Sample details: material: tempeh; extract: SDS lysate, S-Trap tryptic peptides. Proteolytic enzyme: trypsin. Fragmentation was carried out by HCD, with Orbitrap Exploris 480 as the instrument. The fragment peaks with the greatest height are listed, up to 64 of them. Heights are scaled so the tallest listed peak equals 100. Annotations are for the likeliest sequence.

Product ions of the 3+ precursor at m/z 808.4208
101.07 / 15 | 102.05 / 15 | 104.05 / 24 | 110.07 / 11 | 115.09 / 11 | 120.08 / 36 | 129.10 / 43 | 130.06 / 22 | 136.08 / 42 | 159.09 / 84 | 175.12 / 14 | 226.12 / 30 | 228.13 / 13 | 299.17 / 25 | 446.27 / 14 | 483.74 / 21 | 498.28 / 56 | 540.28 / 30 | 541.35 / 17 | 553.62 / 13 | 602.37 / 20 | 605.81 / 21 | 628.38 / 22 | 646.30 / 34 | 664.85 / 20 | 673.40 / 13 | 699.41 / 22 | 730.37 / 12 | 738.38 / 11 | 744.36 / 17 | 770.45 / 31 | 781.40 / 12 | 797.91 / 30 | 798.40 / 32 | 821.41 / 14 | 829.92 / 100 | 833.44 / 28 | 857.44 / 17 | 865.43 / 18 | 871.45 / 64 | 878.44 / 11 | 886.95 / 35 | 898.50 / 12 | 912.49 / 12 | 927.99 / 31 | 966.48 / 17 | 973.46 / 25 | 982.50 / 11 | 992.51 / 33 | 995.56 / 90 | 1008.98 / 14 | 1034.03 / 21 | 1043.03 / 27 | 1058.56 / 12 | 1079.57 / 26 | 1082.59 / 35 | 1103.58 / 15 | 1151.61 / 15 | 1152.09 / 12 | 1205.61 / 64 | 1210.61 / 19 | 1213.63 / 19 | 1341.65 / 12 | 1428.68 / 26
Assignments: y10 = 995.56 | y10++ = 498.28 | y11 = 1082.59 | b8 = 798.40 | y8 = 770.45 | b11++ = 540.28 | int(GAP) = 226.12 | b14 = 1428.68 | b11 = 1079.57 | imm M = 104.05 | y7 = 699.41 | y6 = 628.38 | b10++ = 483.74 | b12++ = 605.81 | y12 = 1213.63 | b12 = 1210.61 | y5 = 541.35 | b10 = 966.48 | imm Q = 101.07 | y1 = 175.12 | y9 = 898.50 | b13 = 1341.65 | y20-H2O++ = 982.50
Plausible peptides: {"GDRLPMGAPALMMSPQAASPGLVR": 0.90}
Chemical formula: C103H175N31O30S3 | Calculated mass: 2422.2283 Da | Share of listed intensity explained: 36% | Cleavages seen: 12 of 23 | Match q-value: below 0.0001 | Order not shown by the fragments: G1-A8, P9-A10, P20-V23